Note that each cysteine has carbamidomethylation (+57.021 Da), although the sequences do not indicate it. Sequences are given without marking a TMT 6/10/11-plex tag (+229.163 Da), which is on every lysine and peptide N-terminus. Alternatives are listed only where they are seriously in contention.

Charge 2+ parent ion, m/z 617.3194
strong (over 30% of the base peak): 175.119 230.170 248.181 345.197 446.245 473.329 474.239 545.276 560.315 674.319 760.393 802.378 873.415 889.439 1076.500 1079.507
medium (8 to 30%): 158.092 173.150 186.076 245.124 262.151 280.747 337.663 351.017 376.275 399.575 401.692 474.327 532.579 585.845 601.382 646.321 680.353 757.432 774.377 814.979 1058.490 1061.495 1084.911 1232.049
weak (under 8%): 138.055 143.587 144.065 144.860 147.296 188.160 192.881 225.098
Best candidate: DEAEQAVSR (99%)
Modified residues: only the fixed ones | Elemental formula: C47[13C]4H85N14[15N]O20 | Theoretical neutral mass: 1232.6200 Da | Intensity explained: 58% | Bonds covered: 8 of 8 | Measured neutral mass: 1232.624 Da
Annotated peaks:
ion	m/z
y1-NH3	158.092
y1	175.119
intact tag	230.170
y2-NH3	245.124
y2	262.151
b1	345.197
a2	446.245
b2	474.239
b3	545.276
y5	560.315
a4	646.321
b4	674.319
y7	760.393
a5	774.377
b5	802.378
b6	873.415
y8	889.439

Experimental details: Species of origin: Homo sapiens. Conditions of this sample: material: lung tissue; clinical group: never-smoker lung adenocarcinoma without EGFR or ALK alteration; extract: tryptic peptides, high-pH reversed-phase fraction, global proteome; fraction: 16. The proteins had been digested by trypsin. Peptides were fragmented with HCD and the spectra were recorded on Q Exactive.